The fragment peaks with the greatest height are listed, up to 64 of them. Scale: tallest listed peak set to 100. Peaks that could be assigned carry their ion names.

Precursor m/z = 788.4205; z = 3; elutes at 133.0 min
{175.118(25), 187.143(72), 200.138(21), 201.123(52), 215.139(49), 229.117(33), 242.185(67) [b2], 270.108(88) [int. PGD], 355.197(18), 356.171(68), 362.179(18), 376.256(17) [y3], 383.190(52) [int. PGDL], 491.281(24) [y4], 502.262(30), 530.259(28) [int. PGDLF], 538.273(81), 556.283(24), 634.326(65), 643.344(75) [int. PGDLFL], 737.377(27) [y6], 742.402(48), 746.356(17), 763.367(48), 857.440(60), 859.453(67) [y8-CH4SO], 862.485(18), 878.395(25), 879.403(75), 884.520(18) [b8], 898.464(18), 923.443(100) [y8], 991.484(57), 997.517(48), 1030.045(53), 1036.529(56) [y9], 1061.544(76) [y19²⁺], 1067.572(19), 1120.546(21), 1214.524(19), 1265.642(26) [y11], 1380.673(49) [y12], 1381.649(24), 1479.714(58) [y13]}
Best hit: LKPGDLFLVDTQLGEM(ox)VDTKK (fairly high)
Monoisotopic mass: 2362.2454 Da
Mass error: -2.4 ppm
Intensity explained: 43%
Backbone bonds with an ion: 9 of 20
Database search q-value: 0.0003
Taxon: Saccharomyces cerevisiae
Observed mass: 2362.240 Da

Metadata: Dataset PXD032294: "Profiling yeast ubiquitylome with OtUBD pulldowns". The sample was sourced from Saccharomyces cerevisiae. Sample conditions: material: whole cell lysate, affinity pulldown eluate; medium: YPD; time: mid-exponential phase. enzyme=trypsin. Mass spectrometer used: Q Exactive.